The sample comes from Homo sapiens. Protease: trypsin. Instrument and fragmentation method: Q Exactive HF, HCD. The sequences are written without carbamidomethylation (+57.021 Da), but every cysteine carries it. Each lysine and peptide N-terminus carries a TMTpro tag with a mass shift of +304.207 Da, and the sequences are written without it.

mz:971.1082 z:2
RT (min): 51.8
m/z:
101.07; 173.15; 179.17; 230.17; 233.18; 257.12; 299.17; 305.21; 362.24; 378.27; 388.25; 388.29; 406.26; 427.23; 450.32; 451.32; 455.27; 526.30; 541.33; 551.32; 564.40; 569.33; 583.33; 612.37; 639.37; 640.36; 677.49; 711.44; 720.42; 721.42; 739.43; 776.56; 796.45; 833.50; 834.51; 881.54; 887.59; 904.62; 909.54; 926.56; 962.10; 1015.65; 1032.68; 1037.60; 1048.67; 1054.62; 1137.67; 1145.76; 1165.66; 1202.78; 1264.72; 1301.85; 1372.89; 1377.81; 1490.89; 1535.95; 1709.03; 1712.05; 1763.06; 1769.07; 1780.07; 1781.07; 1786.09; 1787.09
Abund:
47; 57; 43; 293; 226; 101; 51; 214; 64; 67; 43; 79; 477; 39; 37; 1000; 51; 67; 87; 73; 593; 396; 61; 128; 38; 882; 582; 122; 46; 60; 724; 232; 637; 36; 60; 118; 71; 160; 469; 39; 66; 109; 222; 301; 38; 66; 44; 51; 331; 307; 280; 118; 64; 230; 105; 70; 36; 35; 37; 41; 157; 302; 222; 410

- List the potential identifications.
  {"TYAVGIQQVLLK": "99%"}

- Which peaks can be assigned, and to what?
  451.32 y_1, 564.40 y_2, 677.49 y_3, 776.56 y_4, 904.62 y_5, 1032.68 y_6, 1145.76 y_7, 1202.78 y_8, 1301.85 y_9, 1372.89 y_10, 1535.95 y_11, 406.26 b_1, 569.33 b_2, 640.36 b_3, 739.43 b_4, 796.45 b_5, 909.54 b_6, 1037.60 b_7, 1165.66 b_8, 1264.72 b_9, 1377.81 b_10, 1490.89 b_11, 887.59 y_5-17, 1015.65 y_6-17, 551.32 b_2-18, 721.42 b_4-18, 378.27 a_1, 541.33 a_2, 612.37 a_3, 711.44 a_4, 881.54 a_6, 1137.67 a_8, 962.10 prec-18^2+, 257.12 int(QQ), 299.17 int(GIQ), 427.23 int(GIQQ), 101.07 imm Q, 305.21 tag ion

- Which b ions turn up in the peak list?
  b1, b2, b3, b4, b5, b6, b7, b8, b9, b10 and b11.